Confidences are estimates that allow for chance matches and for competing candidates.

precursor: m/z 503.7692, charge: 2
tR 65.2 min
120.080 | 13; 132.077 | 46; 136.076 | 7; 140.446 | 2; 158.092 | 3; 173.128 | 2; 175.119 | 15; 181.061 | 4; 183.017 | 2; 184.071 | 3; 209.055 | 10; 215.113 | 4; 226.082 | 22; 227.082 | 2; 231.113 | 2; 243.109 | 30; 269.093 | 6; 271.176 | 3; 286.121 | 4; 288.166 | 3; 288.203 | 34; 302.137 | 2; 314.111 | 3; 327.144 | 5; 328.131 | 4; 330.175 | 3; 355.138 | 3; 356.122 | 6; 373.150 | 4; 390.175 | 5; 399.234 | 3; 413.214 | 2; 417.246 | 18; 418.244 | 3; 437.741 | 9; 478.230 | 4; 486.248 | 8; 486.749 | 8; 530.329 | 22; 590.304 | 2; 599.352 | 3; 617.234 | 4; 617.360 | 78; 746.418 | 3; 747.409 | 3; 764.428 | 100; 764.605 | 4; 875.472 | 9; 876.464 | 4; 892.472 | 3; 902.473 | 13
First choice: NQFSEIIR - 0.75; else another sequence or form - 0.25
Measured neutral mass: 1005.524 Da
Peak labels:
| m/z | ion |
|---|---|
| 175.12 | y1 |
| 288.20 | y2 |
| 530.33 | y4 |
| 617.36 | y5 |
| 764.43 | y6 |
| 243.11 | b2 |
| 390.18 | b3 |
| 158.09 | y1-NH3 |
| 271.18 | y2-NH3 |
| 599.35 | y5-H2O |
| 746.42 | y6-H2O |
| 747.41 | y6-NH3 |
| 437.74 | y7-H2O(2+) |
| 226.08 | b2-NH3 |
| 373.15 | b3-NH3 |
| 215.11 | a2 |
| 120.08 | imm(F) |

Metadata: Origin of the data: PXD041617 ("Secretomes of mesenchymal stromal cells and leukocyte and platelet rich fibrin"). organism=Homo sapiens. Conditions of this sample: material: L-PRF conditioned medium; extract: conditioned medium, 3 kDa ultrafiltration. Enzyme used for proteolysis: trypsin. Instrument used: LTQ Orbitrap Elite. Fragmentation used: HCD.